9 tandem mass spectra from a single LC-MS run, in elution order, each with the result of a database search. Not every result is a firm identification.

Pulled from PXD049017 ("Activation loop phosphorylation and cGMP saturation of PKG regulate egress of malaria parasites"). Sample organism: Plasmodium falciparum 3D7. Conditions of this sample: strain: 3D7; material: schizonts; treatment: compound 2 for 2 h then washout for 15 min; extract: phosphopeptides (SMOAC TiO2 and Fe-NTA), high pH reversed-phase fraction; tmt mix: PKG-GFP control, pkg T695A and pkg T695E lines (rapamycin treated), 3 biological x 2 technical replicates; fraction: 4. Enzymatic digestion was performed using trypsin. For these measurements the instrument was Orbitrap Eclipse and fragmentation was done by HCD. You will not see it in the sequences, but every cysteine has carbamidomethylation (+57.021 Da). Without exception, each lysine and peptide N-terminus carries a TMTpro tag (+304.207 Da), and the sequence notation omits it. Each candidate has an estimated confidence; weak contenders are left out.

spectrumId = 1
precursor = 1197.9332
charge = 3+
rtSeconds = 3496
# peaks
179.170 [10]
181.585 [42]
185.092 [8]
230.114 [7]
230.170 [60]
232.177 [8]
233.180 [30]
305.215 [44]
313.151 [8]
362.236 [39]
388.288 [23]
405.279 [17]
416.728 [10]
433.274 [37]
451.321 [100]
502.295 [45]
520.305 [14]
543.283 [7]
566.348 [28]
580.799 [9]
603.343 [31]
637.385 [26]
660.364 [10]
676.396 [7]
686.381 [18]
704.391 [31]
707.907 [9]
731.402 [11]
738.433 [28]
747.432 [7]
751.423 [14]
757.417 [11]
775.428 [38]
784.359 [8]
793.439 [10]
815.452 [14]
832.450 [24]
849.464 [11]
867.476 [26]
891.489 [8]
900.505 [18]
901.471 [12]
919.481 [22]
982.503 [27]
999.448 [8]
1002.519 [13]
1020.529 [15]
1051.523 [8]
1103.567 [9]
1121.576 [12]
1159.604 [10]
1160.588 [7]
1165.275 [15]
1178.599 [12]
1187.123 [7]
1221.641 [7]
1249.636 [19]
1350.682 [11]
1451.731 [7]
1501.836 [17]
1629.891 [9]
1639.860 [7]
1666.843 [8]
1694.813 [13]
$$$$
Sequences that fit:
- GAST[Phospho]TAGSTTGATTGANAVQSKDETADK selected as M+1 (confidence 50%)
- GAS[Phospho]TTAGSTTGATTGANAVQSKDETADK selected as M+1 (confidence 25%)
- GASTT[Phospho]AGSTTGATTGANAVQSKDETADK selected as M+1 (confidence 20%)
The peaks do not settle the modification site.
Measured neutral mass: 3590.778 Da (M+1 peak)
Matched peaks (top candidate):
* 230.114 = TAG internal
* 305.215 = intact tag
* 362.236 = b1
* 405.279 = a2
* 433.274 = b2
* 451.321 = y1
* 502.295 = b3-H2O
* 520.305 = b3
* 566.348 = y2
* 603.343 = b4-H3PO4
* 637.385 = y3
* 704.391 = b5-H3PO4
* 707.907 = y7²⁺
* 738.433 = y4
* 751.423 = y8²⁺
* 775.428 = b6-H3PO4
* 784.359 = b5-H2O
* 815.452 = y9²⁺
* 832.450 = b7-H3PO4
* 849.464 = y5-H2O
* 867.476 = y5
* 900.505 = y11²⁺
* 919.481 = b8-H3PO4
* 982.503 = y6
* 999.448 = b8-H2O
* 1020.529 = b9-H3PO4
* 1121.576 = b10-H3PO4
* 1178.599 = b11-H3PO4
* 1249.636 = b12-H3PO4
* 1350.682 = b13-H3PO4
* 1451.731 = b14-H3PO4
* 1501.836 = y8
* 1629.891 = y9

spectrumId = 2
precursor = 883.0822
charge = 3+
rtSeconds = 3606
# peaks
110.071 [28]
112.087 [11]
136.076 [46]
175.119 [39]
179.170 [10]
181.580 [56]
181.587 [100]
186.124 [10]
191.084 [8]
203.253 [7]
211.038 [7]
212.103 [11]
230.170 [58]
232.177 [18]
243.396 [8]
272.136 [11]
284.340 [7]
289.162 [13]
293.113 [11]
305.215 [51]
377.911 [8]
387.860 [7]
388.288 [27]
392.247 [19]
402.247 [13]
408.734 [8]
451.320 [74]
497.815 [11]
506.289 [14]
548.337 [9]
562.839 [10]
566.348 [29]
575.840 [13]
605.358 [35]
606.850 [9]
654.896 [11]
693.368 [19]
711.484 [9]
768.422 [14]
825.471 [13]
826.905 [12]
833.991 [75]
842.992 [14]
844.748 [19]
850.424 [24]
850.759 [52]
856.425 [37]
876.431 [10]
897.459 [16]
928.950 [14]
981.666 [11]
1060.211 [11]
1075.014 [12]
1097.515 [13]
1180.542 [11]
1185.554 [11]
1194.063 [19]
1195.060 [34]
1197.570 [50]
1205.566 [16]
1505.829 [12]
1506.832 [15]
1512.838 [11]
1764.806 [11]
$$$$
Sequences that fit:
- SNVYEYNNVERNS[Phospho]YQINR selected as M+1 (confidence 95%)
Intensity explained: 23%
Bonds covered: 9 of 17
Measured neutral mass: 2646.225 Da (M+1 peak)
Residues whose order the peaks leave open: Y6-S13, Y14-Q15
Matched peaks:
* 112.087 = imm R-NH3
* 136.076 = imm Y
* 175.119 = y1
* 272.136 = y2-NH3
* 289.162 = y2
* 305.215 = intact tag
* 392.247 = b1
* 402.247 = y3
* 506.289 = b2
* 605.358 = b3
* 693.368 = y5
* 768.422 = b4
* 876.431 = y7-H3PO4
* 897.459 = b5

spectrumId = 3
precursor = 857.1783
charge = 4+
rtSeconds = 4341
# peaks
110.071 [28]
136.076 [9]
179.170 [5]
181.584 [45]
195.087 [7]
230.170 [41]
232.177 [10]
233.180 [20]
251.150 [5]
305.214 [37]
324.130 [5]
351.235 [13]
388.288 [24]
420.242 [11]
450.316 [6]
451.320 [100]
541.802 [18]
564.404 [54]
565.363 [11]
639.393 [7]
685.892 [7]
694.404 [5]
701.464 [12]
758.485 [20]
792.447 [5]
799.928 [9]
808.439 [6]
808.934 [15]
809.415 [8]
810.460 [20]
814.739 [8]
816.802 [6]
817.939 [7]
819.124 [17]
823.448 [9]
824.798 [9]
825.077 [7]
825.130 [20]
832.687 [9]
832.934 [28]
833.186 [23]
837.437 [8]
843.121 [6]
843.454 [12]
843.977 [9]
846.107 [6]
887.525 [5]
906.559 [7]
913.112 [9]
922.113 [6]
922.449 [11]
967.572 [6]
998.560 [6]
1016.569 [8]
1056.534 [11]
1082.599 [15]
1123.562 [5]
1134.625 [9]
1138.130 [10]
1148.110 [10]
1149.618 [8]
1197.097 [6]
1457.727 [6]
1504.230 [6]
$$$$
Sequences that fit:
- DKDN[Deamidated]GKDS[Phospho]DYYDEEGHIK (confidence 90%)
Intensity explained: 48%
Bonds covered: 11 of 17
Measured neutral mass: 3424.684 Da
Residues whose order the peaks leave open: K2-D3, G5-D7, S8-D9, Y10-D12
Matched peaks:
* 110.071 = imm H
* 136.076 = imm Y
* 305.214 = intact tag
* 324.130 = EGH internal
* 351.235 = y3²⁺
* 420.242 = b1
* 451.320 = y1
* 541.802 = b4²⁺
* 564.404 = y2
* 701.464 = y3
* 758.485 = y4
* 832.687 = parent-H3PO4⁴⁺
* 832.934 = parent-H3PO4⁴⁺ M+1
* 833.186 = parent-H3PO4⁴⁺ M+2
* 843.977 = b7²⁺
* 887.525 = y5
* 967.572 = b3
* 998.560 = y6-H2O
* 1016.569 = y6
* 1082.599 = b4
* 1123.562 = y14-H3PO4²⁺
* 1457.727 = y9

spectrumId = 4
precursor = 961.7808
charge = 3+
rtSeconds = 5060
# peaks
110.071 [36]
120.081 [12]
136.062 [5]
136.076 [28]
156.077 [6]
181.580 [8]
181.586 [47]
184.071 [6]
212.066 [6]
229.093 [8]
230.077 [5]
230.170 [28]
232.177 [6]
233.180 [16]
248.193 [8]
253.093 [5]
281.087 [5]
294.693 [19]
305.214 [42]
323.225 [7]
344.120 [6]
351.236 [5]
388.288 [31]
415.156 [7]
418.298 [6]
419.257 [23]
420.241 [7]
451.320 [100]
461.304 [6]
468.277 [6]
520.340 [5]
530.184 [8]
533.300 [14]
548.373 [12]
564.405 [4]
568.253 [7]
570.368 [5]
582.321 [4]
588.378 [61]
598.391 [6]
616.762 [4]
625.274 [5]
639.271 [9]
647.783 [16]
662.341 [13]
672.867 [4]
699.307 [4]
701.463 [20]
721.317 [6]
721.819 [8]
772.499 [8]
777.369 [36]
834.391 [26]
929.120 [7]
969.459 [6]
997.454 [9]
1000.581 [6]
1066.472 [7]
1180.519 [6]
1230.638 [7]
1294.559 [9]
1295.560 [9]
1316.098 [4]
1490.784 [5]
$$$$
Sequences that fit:
- NNEN[Deamidated]GY[Phospho]SNNFLDDNNALHK selected as M+1 (confidence 90%)
Intensity explained: 57%
Bonds covered: 12 of 18
Measured neutral mass: 2882.321 Da (M+1 peak)
Residues whose order the peaks leave open: Y6-N9, F10-L11
Matched peaks:
* 110.071 = imm H
* 120.081 = imm F
* 136.076 = imm Y
* 229.093 = NN internal
* 230.077 = DN internal
* 294.693 = y2²⁺
* 305.214 = intact tag
* 344.120 = DNN internal
* 351.236 = y3²⁺
* 415.156 = DNNA internal
* 419.257 = b1
* 451.320 = y1
* 533.300 = b2
* 570.368 = y2-H2O
* 588.378 = y2
* 662.341 = b3
* 701.463 = y3
* 772.499 = y4
* 777.369 = b4
* 834.391 = b5
* 1000.581 = y6
* 1230.638 = y8
* 1490.784 = y10

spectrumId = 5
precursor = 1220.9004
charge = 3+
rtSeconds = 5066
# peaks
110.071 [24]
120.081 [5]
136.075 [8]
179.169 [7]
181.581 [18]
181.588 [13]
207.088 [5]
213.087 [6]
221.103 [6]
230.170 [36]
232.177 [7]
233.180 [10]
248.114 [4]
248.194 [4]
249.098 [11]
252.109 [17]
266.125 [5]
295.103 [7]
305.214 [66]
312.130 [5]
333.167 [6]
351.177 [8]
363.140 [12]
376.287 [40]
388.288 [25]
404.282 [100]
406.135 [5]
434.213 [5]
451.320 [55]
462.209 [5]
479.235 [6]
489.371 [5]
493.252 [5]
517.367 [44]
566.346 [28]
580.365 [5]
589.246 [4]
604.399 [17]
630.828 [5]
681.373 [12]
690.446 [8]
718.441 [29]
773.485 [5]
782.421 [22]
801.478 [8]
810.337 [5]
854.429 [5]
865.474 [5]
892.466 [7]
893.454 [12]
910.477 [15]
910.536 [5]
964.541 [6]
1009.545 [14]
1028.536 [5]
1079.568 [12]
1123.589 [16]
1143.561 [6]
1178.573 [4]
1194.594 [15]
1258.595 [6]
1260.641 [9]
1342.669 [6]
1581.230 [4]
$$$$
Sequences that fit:
- VISNM[Oxidation]YDDFES[Phospho]NQTNIQHNVQTDDK selected as M+1 (confidence 65%)
- VISNM[Oxidation]YDDFESNQT[Phospho]NIQHNVQTDDK selected as M+1 (confidence 30%)
The peaks do not settle the modification site.
Measured neutral mass: 3659.679 Da (M+1 peak)
Matched peaks (top candidate):
* 110.071 = imm H
* 120.081 = imm F
* 136.075 = imm Y
* 252.109 = HN internal
* 266.125 = QH internal
* 305.214 = intact tag
* 351.177 = HNV internal
* 376.287 = a1
* 404.282 = b1
* 451.320 = y1
* 479.235 = QHNV internal
* 489.371 = a2
* 493.252 = NIQH internal
* 517.367 = b2
* 566.346 = y2
* 604.399 = b3
* 630.828 = y8²⁺
* 681.373 = y3
* 690.446 = a4
* 718.441 = b4
* 782.421 = y4
* 801.478 = b5-CH4SO
* 865.474 = b5
* 892.466 = y5-H2O
* 893.454 = y5-NH3
* 910.477 = y5
* 964.541 = b6-CH4SO
* 1009.545 = y6
* 1028.536 = b6
* 1079.568 = b7-CH4SO
* 1123.589 = y7
* 1143.561 = b7
* 1194.594 = b8-CH4SO
* 1258.595 = b8
* 1260.641 = y8

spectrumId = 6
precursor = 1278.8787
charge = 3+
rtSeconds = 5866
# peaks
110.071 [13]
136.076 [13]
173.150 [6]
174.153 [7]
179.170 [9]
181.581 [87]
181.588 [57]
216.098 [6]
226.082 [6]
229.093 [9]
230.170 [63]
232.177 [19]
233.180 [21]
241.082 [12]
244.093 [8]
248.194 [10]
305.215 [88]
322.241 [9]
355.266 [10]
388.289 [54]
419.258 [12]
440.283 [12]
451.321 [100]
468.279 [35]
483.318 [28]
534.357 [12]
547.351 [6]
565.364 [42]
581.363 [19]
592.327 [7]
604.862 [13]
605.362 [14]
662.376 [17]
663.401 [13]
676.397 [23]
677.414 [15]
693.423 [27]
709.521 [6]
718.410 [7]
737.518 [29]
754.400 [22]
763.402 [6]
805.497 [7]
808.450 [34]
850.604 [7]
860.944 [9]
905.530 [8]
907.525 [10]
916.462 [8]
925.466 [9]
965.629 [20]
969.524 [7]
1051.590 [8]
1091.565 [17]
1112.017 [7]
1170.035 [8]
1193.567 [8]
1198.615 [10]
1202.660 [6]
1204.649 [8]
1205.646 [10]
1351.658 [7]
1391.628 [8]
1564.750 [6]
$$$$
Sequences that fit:
- KIDQDDS[Phospho]DET[Phospho]EEEDDLS[Phospho]DVDQNK (confidence 85%)
Intensity explained: 44%
Bonds covered: 11 of 22
Measured neutral mass: 3833.614 Da
Residues whose order the peaks leave open: S7-D18
Matched peaks:
* 305.215 = intact tag
* 451.321 = y1
* 483.318 = b3²⁺
* 547.351 = b4²⁺
* 565.364 = y2
* 604.862 = b5²⁺
* 605.362 = b5²⁺ M+1
* 662.376 = b6²⁺
* 676.397 = y3-NH3
* 693.423 = y3
* 709.521 = a1
* 737.518 = b1
* 754.400 = b8-H3PO4²⁺
* 808.450 = y4
* 850.604 = b2
* 907.525 = y5
* 965.629 = b3
* 1091.565 = y7-H3PO4
* 1204.649 = y8-H3PO4
* 1205.646 = y8-H3PO4 M+1

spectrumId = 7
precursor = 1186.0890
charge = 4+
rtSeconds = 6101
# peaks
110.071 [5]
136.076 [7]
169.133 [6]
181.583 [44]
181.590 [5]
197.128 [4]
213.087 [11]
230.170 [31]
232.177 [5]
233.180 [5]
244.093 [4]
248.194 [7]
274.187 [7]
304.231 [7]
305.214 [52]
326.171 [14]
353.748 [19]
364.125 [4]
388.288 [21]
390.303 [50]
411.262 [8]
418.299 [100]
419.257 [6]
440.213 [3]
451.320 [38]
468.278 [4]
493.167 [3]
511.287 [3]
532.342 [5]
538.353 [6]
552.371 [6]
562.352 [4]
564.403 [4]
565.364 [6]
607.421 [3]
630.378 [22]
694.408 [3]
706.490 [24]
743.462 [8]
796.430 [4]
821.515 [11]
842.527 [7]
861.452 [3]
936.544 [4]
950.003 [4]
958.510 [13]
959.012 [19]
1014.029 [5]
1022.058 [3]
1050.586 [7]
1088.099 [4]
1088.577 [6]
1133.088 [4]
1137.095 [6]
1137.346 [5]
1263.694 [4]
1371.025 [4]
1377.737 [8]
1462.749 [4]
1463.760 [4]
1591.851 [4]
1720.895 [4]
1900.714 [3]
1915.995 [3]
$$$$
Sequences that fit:
- IPDLVT[Phospho]DENEKT[Phospho]NVEETQPVENVNNVNDDVRK selected as M+2 (confidence 40%)
- IPDLVT[Phospho]DENEKTNVEET[Phospho]QPVENVNNVNDDVRK selected as M+2 (confidence 25%)
- IPDLVTDENEKT[Phospho]NVEET[Phospho]QPVENVNNVNDDVRK selected as M+2 (confidence 10%)
The peaks do not settle the modification site.
Measured neutral mass: 4740.327 Da (M+2 peak)
Matched peaks (top candidate):
* 169.133 = PV-CO internal
* 197.128 = PV internal
* 213.087 = PD internal
* 244.093 = EN internal
* 305.214 = intact tag
* 326.171 = PDL internal
* 353.748 = y3²⁺
* 390.303 = a1
* 411.262 = y4²⁺
* 418.299 = b1
* 440.213 = PVEN internal
* 451.320 = y1
* 562.352 = EK internal
* 607.421 = y2
* 630.378 = b3
* 706.490 = y3
* 743.462 = b4
* 821.515 = y4
* 842.527 = b5
* 936.544 = y5
* 950.003 = y14-NH3²⁺
* 958.510 = y14²⁺
* 959.012 = y14²⁺ M+1
* 1014.029 = y15-NH3²⁺
* 1050.586 = y6
* 1263.694 = y8
* 1377.737 = y9

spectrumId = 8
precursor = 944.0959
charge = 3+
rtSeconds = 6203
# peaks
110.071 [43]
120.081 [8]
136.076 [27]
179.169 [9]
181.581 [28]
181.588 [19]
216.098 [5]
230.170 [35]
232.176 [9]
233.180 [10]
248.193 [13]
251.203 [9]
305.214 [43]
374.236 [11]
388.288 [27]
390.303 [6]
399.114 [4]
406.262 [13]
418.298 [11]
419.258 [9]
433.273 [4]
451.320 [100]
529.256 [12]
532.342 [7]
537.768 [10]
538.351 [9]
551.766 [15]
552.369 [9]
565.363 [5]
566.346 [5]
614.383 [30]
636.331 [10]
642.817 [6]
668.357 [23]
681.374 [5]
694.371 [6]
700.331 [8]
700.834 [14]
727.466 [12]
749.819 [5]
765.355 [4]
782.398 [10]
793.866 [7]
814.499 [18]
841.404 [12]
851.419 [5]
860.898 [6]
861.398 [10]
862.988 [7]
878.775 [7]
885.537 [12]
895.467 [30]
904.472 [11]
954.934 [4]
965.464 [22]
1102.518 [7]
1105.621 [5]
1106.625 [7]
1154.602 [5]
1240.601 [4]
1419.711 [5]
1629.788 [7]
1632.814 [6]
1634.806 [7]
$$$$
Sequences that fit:
- TFDNS[Phospho]NHIS[Phospho]DEGYASLYK selected as M+1 (confidence 95%)
- TFDNS[Phospho]NHISDEGY[Phospho]ASLYK selected as M+1 (confidence 5%)
The peaks do not settle the modification site.
Intensity explained: 47%
Bonds covered: 9 of 17
Measured neutral mass: 2829.266 Da (M+1 peak)
Residues whose order the peaks leave open: F2-D3, S5-E11, G12-Y13
Matched peaks (top candidate):
* 110.071 = imm H
* 120.081 = imm F
* 136.076 = imm Y
* 305.214 = intact tag
* 406.262 = b1
* 451.320 = y1
* 551.766 = b7-H3PO4²⁺
* 614.383 = y2
* 668.357 = b3
* 727.466 = y3
* 782.398 = b4
* 814.499 = y4
* 851.419 = b5-H3PO4
* 885.537 = y5
* 965.464 = b6-H3PO4
* 1102.518 = b7-H3PO4
* 1105.621 = y7
* 1106.625 = y7 M+1

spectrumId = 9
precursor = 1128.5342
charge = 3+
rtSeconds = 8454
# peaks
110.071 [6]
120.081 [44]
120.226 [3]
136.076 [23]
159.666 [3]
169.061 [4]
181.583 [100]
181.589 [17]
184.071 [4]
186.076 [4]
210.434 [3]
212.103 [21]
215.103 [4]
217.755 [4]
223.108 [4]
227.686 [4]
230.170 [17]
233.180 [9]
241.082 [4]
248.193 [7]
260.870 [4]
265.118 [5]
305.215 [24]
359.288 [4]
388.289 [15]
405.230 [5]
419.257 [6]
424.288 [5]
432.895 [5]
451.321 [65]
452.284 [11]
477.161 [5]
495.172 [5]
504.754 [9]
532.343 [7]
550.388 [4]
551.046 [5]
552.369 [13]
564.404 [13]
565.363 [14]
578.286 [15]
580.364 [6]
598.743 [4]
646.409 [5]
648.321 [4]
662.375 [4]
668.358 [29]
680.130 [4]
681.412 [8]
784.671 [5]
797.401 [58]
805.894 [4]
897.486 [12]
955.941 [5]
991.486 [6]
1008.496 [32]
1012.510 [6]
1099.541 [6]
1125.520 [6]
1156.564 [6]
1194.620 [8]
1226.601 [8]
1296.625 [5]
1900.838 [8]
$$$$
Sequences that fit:
- FTDEPNFAS[Phospho]AISYEDVLSDSEETK selected as M+1 (confidence 55%)
- FTDEPNFASAIS[Phospho]YEDVLSDSEETK selected as M+1 (confidence 20%)
- FTDEPNFASAISYEDVLS[Phospho]DSEETK selected as M+1 (confidence 10%)
- FTDEPNFASAISY[Phospho]EDVLSDSEETK selected as M+1 (confidence 5%)
The peaks do not settle the modification site.
Measured neutral mass: 3382.581 Da (M+1 peak)
Matched peaks (top candidate):
* 120.081 = imm F
* 136.076 = imm Y
* 212.103 = PN internal
* 215.103 = DV internal
* 305.215 = intact tag
* 424.288 = a1
* 451.321 = y1
* 452.284 = b1
* 495.172 = SYED internal
* 552.369 = y2
* 668.358 = b3
* 681.412 = y3
* 797.401 = b4
* 897.486 = y5
* 1008.496 = b6
* 1012.510 = y6
* 1099.541 = y7
* 1194.620 = y8-H2O
* 1226.601 = b8